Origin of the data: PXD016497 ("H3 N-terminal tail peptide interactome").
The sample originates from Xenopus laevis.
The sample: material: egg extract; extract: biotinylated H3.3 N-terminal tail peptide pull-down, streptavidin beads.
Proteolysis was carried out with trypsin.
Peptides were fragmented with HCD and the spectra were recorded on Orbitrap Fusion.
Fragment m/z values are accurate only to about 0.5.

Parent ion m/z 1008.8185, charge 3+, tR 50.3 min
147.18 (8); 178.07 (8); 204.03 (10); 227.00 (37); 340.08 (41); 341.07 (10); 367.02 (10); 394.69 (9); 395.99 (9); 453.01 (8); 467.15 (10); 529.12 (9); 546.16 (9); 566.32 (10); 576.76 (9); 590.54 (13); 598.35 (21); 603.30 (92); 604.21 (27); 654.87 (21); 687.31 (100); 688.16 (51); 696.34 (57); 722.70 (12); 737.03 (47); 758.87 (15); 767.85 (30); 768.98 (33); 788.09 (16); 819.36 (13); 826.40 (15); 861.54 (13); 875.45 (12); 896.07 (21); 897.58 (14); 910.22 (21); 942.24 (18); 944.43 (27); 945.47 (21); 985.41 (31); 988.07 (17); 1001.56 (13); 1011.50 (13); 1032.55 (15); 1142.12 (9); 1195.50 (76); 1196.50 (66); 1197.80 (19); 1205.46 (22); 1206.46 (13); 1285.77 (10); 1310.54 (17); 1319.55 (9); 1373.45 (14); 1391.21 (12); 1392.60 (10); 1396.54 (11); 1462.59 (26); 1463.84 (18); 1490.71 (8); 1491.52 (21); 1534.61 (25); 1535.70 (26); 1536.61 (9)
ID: [-17.0265]-QEHQRENGQDVSVPELPSGQTVIGHDGK
Certainty: good
Modified residues: cyclisation to pyroglutamate on the N-terminus
Elemental formula: C126H198N40O47
Calculated monoisotopic mass: 3023.4333 Da
Error: +0.1 ppm
Bond coverage: 11 of 27
Residues whose order the peaks leave open: Q1-E2, H3-N7, G8-D10, V11-S12, P14-E15, P17-S18, G19-Q20, T21-D26
Peak labels:
  147.18 y1
  204.03 y2
  453.01 b7(2+)
  598.35 y12(2+)
  603.30 b10(2+)
  654.87 y13(2+)
  696.34 b12(2+)
  758.87 y15-18(2+)
  767.85 y15(2+)
  826.40 y8
  910.22 y18(2+)
  944.43 b8-18
  1011.50 y10
  1195.50 y12
  1196.50 y12+i
  1205.46 b10
  1206.46 b10+i
  1373.45 b12-18
  1392.60 y26(2+)
  1462.59 a13
  1490.71 b13
  1534.61 y15
  1535.70 y15+i